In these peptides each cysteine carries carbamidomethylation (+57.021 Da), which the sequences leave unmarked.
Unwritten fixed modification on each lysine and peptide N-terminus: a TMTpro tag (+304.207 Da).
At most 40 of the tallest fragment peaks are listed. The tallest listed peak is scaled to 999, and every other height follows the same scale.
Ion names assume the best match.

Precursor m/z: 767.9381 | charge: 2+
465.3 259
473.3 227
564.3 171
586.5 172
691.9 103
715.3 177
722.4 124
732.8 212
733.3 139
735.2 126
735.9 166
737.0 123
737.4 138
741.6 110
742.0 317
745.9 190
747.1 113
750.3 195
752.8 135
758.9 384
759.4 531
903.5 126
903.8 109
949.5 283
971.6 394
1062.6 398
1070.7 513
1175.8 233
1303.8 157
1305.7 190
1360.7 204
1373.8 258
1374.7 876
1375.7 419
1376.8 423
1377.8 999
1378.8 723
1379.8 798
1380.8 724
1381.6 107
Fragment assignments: 473.3 -> y4, 586.5 -> y5 +I, 971.6 -> y9, 1070.7 -> y10 +V, 465.3 -> b1 +C, 564.3 -> b2 +V, 949.5 -> b6, 1062.6 -> b7 +I, 1175.8 -> b8 +L, 1303.8 -> b9 +Q, 1360.7 -> b10 +G, 758.9 -> p-H2O(2+)
Best match: CVGNTLILQGR (99%)
Formula: C59[13C]7H116N18[15N]2O19S | Precursor error: -0.4 ppm | Matched intensity: 28% | Backbone bonds with an ion: 7 of 10 | Order not shown by the fragments: G3-L6

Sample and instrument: Source species: Streptomyces formicae. The digest was prepared with trypsin. MS2 spectra: CID, acquired on Orbitrap Eclipse. Fragment m/z values are accurate only to about 0.5.